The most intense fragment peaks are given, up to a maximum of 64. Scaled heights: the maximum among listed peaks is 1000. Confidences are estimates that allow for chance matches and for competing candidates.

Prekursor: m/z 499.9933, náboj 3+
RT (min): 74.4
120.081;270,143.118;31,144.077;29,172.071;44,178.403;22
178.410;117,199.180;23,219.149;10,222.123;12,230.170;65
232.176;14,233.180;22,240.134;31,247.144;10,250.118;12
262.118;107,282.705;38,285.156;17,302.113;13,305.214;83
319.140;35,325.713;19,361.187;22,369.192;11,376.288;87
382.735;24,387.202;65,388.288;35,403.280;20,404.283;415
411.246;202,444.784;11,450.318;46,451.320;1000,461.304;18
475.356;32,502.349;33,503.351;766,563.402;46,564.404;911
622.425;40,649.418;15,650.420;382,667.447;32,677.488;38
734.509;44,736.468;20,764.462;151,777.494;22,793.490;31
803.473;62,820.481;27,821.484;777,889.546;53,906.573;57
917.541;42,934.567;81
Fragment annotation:
120.081,imm F
144.077,NG-CO internal
172.071,NG internal
219.149,VF-CO internal
247.144,VF internal
262.118,FN internal
282.705,y2(2+)
285.156,NGL internal
305.214,tag ion
319.140,FNG internal
361.187,VFN internal
376.288,a1
404.283,b1
451.320,y1
475.356,a2
503.351,b2
564.404,y2
622.425,a3
650.420,b3
677.488,y3
734.509,y4
736.468,a4
764.462,b4
793.490,a5
803.473,b5-H2O
821.484,b5
906.573,a6
917.541,b6-NH3
934.567,b6
Likeliest peptide: (tmtpro)-VVFNGLLK(tmtpro) (very strong)
Mass error: +0.3 ppm
Intensity explained: 84%
Species: Homo sapiens

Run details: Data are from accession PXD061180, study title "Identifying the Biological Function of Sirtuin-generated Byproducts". Sample organism: Homo sapiens. Recorded for this sample: strain: HCT116; material: cell lysate; extract: soluble fraction after 48-58 °C heat gradient; multiplexed treatments: water control, O-acetyl-ADP-ribose, ADP-ribose, nicotinamide, NAD, AMP (1 mM each). The digestion used trypsin. Acquired on Orbitrap Fusion Lumos with HCD.